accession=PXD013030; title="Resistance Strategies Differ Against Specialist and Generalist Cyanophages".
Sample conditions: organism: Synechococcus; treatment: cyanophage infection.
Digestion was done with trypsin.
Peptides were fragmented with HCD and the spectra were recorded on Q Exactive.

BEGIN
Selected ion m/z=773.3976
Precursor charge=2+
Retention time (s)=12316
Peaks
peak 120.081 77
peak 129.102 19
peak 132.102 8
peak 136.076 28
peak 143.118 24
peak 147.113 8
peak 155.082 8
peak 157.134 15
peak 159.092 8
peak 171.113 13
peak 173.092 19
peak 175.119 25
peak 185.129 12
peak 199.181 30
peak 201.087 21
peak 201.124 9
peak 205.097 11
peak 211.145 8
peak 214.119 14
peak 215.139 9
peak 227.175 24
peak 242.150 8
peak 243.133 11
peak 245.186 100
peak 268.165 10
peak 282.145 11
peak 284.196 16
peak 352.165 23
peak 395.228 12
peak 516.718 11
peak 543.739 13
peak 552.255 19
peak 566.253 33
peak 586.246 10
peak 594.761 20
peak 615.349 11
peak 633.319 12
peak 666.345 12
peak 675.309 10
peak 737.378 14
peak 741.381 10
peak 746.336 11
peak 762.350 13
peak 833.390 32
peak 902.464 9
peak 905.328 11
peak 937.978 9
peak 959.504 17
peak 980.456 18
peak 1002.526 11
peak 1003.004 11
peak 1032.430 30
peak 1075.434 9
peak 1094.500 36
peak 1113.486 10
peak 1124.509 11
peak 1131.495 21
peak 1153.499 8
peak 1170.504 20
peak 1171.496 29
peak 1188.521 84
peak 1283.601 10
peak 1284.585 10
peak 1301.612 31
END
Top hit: LLDEGM(+15.99)AGDNVGLLL
Estimated probability: 0.99
Calculated monoisotopic mass: 1544.7756 Da | Precursor mass error: +3.3 ppm | Share of listed intensity explained: 37% | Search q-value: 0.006 | Neutral mass: 1544.781 Da
Identified fragments:
132.102 y(1)
199.181 a(2)
227.175 b(2)
245.186 y(2)
284.196 int(GLL)
675.309 b(6)
746.336 b(7)
1032.430 b(10)
1113.486 b(11)-H2O
1131.495 b(11)
1170.504 b(12)-H2O
1171.496 b(12)-NH3
1188.521 b(12)
1283.601 b(13)-H2O
1284.585 b(13)-NH3
1301.612 b(13)